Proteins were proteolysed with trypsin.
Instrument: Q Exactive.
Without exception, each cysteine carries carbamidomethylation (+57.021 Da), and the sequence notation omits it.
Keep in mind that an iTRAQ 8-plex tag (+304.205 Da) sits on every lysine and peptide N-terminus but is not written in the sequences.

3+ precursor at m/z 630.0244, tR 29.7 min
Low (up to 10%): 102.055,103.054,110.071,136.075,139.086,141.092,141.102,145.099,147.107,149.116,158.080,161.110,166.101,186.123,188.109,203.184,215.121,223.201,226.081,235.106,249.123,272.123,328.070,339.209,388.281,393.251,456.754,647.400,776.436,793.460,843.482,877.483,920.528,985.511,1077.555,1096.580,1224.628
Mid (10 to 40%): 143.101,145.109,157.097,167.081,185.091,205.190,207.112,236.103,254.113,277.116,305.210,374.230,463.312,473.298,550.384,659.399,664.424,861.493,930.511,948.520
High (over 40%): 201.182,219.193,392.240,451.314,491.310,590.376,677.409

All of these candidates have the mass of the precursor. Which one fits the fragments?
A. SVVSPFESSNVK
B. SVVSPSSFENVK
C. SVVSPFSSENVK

Candidate B, SVVSPSSFENVK.

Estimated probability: 0.99
Labelled peaks:
mz,ion
102.055,E immonium
157.097,internal SP-CO
167.081,internal SP-H2O
185.091,internal SP
207.112,internal SF-CO
235.106,internal SF
249.123,internal FE-CO
254.113,internal SPS-H2O
272.123,internal SPS
277.116,internal FE
305.210,cleaved tag
392.240,b1
451.314,y1
463.312,a2
473.298,b2-H2O
491.310,b2
550.384,y2
590.376,b3
647.400,y3-NH3
659.399,b4-H2O
664.424,y3
677.409,b4
776.436,y4-NH3
793.460,y4
843.482,b6-H2O
861.493,b6
920.528,a7
930.511,b7-H2O
948.520,b7
1096.580,y7-H2O
1224.628,b9